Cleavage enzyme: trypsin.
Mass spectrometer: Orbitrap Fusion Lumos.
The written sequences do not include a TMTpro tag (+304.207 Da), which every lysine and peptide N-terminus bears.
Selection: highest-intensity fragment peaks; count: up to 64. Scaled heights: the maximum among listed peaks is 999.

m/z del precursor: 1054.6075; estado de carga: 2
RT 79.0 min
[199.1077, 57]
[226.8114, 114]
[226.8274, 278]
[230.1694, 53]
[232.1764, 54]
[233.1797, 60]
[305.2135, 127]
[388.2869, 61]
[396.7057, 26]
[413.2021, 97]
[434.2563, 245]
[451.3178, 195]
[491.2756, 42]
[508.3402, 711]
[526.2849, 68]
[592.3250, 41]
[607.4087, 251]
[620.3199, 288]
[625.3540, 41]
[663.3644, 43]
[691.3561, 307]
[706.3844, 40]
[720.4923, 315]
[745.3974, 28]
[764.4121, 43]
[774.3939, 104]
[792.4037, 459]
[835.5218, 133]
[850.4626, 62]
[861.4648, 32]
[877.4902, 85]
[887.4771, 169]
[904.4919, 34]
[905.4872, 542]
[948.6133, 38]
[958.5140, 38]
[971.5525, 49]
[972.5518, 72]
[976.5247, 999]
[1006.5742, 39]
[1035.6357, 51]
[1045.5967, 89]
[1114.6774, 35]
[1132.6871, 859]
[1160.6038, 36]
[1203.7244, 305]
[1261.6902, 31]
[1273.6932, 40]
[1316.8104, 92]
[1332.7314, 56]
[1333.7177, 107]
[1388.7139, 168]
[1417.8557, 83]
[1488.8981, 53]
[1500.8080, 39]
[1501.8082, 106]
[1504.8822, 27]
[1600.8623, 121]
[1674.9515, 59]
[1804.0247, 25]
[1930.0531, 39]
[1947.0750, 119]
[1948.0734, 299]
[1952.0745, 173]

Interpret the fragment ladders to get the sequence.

Precursor record: m/z 1054.6075 | charge 2+ | neutral mass 2107.200 Da.

y series, read from the C-terminus, starting from water plus a proton (19.018):
y1 451.3178: +432.3000 = K(+304.21)
y2 508.3402: +57.0224 = G
y3 607.4087: +99.0685 = V
y4 720.4923: +113.0836 = L/I
y5 835.5218: +115.0295 = D
y7 1035.6357: +200.1139 = a gap, perhaps L/I + S, or T + V
y8 1132.6871: +97.0514 = P
y9 1203.7244: +71.0373 = A
y10 1316.8104: +113.0860 = L/I
y11 1417.8557: +101.0453 = T
y12 1488.8981: +71.0424 = A
y14 1674.9515: +186.0534 = a gap, perhaps A + D, or E + G
Delta mass, final y ion to intact peptide (MH+): 433.26 = E with the terminal +304.21

b series | from N-terminus | start H+ (1.007):
b1 434.2563: +433.2490 = E with the terminal +304.21
b2 491.2756: +57.0193 = G
b3 620.3199: +129.0443 = E
b4 691.3561: +71.0362 = A
b5 792.4037: +101.0476 = T
b6 905.4872: +113.0835 = L/I
b7 976.5247: +71.0375 = A
b9 1160.6038: +184.0791 = a gap, perhaps P + S
b10 1273.6932: +113.0894 = L/I
b11 1388.7139: +115.0207 = D
b12 1501.8082: +113.0943 = L/I
b13 1600.8623: +99.0541 = V
Taking water and the last b ion from MH+ leaves 489.33 = a gap, perhaps G + K(+304.21)

Joining the ladders at b 1160.6038 and y 1035.6357: 87.02 = S

The match is EGEATLAPSLDLVGK (calculated mass 2107.202 Da). These steps cannot tell L from I.

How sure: high
Fragment assignments:
451.32 → y1
508.34 → y2
607.41 → y3
720.49 → y4
835.52 → y5
1035.64 → y7
1132.69 → y8
1203.72 → y9
1316.81 → y10
1417.86 → y11
1488.90 → y12
1674.95 → y14
434.26 → b1
491.28 → b2
620.32 → b3
691.36 → b4
792.40 → b5
905.49 → b6
976.52 → b7
1160.60 → b9
1273.69 → b10
1388.71 → b11
1501.81 → b12
1600.86 → b13
1114.68 → y8-H2O
774.39 → b5-H2O
887.48 → b6-H2O
958.51 → b7-H2O
592.33 → a3
663.36 → a4
764.41 → a5
877.49 → a6
1045.60 → precursor-H2O++
413.20 → int(PSLD)
526.28 → int(PSLDL)
625.35 → int(PSLDLV)
305.21 → intact tag